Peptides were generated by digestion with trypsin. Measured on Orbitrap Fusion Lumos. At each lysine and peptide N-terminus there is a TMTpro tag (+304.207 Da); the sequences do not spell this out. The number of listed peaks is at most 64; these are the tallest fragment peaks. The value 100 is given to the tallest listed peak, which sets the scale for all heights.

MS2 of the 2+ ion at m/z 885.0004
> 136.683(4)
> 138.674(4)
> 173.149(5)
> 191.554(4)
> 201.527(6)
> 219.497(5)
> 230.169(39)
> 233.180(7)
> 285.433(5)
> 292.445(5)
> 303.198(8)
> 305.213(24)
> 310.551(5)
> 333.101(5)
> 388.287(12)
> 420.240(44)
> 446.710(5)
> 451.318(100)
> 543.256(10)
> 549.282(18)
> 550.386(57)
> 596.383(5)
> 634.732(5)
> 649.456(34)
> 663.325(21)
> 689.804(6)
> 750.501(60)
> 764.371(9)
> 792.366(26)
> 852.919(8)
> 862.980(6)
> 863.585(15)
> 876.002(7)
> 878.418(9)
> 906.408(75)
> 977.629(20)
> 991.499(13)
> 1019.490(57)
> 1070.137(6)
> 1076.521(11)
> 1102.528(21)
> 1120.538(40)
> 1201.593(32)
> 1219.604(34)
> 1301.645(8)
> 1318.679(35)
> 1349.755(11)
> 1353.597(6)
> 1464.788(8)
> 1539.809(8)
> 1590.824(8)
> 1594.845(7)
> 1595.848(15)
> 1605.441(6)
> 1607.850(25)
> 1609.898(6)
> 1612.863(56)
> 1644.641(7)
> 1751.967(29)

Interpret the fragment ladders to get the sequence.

With m/z 885.0004 and charge 2+, the precursor has a neutral mass of 1767.986 Da.

For the y series, read from the C-terminus and start from water plus a proton (19.018):
y1 451.318: +432.300 = K(+304.21)
y2 550.386: +99.068 = V
y3 649.456: +99.070 = V
y4 750.501: +101.045 = T
y5 863.585: +113.084 = L/I
y6 977.629: +114.044 = N
y? 1349.755: +372.126 = a gap (residues unknown)
The gap from the last y ion to the whole peptide (MH+) is 419.24, which corresponds to D with the terminal +304.21

b series (read from the N-terminus; start 1.007, a proton):
b1 420.240: +419.233 = D with the terminal +304.21
b2 549.282: +129.042 = E
b3 663.325: +114.043 = N
b4 792.366: +129.041 = E
b5 906.408: +114.042 = N
b6 1019.490: +113.082 = L/I
b7 1120.538: +101.048 = T
b8 1219.604: +99.066 = V
b9 1318.679: +99.075 = V
From the end of the b ladder to the whole peptide (MH+, less water): 432.30 = K(+304.21)

Matched peptide: DENENITVVK. Calculated mass: 1767.986 Da. Caveat: nothing in these steps tells L from I.

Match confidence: confident, 99%
Ion assignments: cleaved tag (305.213), b1 (420.240), y1 (451.318), b2 (549.282), y2 (550.386), y3 (649.456), b3 (663.325), y4 (750.501), a4 (764.371), b4 (792.366), y5 (863.585), a5 (878.418), b5 (906.408), y6 (977.629), a6 (991.499), b6 (1019.490), b7-H2O (1102.528), b7 (1120.538), b8-H2O (1201.593), b8 (1219.604), b9-NH3 (1301.645), b9 (1318.679), y9 (1349.755)